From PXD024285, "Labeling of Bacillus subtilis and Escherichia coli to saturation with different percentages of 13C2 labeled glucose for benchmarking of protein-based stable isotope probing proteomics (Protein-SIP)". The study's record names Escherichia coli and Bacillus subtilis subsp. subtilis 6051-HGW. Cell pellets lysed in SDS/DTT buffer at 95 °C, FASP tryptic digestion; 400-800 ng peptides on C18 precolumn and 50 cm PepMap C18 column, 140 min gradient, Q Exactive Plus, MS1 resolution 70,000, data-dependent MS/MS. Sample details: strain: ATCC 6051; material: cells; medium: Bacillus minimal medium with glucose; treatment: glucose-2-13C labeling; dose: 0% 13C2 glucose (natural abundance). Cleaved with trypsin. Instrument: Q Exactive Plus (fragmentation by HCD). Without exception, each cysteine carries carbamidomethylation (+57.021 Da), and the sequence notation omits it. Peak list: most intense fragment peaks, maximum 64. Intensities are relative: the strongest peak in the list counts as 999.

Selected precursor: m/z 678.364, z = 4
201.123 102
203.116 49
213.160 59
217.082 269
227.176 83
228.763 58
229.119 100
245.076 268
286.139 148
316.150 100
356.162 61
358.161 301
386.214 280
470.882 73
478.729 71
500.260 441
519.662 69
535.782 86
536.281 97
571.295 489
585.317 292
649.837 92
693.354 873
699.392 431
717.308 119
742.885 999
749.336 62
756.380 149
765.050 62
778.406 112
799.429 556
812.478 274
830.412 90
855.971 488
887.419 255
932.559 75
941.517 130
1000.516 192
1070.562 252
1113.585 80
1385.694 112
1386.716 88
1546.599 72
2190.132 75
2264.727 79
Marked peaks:
- y13 2+, 742.885
- y12 2+, 693.354
- y14 2+, 799.429
- y5, 571.295
- y15 2+, 855.971
- y4, 500.260
- y6, 699.392
- int IDE, 358.161
- y10 2+, 585.317
- y3, 386.214
- y7, 812.478
- int SE, 217.082
- int DE, 245.076
- b8, 887.419
- y9, 1070.562
- b7, 756.380
- b3, 286.139
- y8, 941.517
- y12, 1385.694
- int ID-CO, 201.123
- int VSE, 316.150
- int ID, 229.119
- y9 2+ isotope, 536.281
- y11 2+, 649.837
- y9 2+, 535.782
- int IL, 227.176
- b10, 1113.585
- int LV, 213.160
Ranked matches:
1) GIDELVEMILLVSEVEELKANPNR | 99%
Modifications: none; Elemental formula: C118H200N30O40S; Calculated mass: 2709.4259 Da; Explained intensity: 85%; Backbone bonds with an ion: 16 of 23; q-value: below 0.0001; Source protein: Translation initiation factor IF-2 (infB, P17889); Residues: 368-391; Organism: Bacillus subtilis; Residues the ladder does not order: G1-D3, E4-E7, P22-R24